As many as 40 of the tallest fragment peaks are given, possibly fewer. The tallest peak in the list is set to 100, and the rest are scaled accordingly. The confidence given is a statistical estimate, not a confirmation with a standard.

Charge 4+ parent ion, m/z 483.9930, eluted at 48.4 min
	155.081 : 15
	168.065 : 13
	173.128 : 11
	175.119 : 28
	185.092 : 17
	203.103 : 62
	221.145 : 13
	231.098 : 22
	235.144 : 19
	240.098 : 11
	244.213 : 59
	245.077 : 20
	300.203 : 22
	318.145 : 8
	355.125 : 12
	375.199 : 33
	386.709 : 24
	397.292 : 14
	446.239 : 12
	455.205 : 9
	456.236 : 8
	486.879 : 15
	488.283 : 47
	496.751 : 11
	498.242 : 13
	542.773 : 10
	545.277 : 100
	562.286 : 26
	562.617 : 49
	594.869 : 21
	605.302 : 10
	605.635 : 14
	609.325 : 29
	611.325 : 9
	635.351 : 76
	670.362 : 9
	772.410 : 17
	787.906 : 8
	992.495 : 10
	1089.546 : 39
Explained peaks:
175.12,y(1)+
375.20,y(3)+
488.28,y(4)+
635.35,y(5)+
772.41,y(6)+
386.71,y(6)++
992.50,y(8)+
496.75,y(8)++
1089.55,y(9)+
545.28,y(9)++
609.33,y(10)++
787.91,y(13)++
231.10,b(2)+
203.10,a(2)+
155.08,internal-PG
245.08,internal-DE
318.15,internal-PGY
446.24,internal-KPGY
455.21,internal-PGYH
Candidate: TEQDEIKPGYHFIAER, probability 99%
Modifications: none; Precursor error: +2.7 ppm; Bond coverage: 10 of 15; Neutral mass: 1931.943 Da

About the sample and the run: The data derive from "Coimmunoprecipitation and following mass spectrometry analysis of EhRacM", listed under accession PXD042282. The origin of the sample is Entamoeba histolytica HM-1:IMSS. Experimental condition: strain: HM-1:IMSS; material: trophozoites; genotype: HA-EhRacM overexpression; treatment: DSP crosslinking; medium: BIS medium; extract: anti-HA co-immunoprecipitation eluate. Cleavage enzyme: trypsin. Instrument: Orbitrap Fusion Lumos.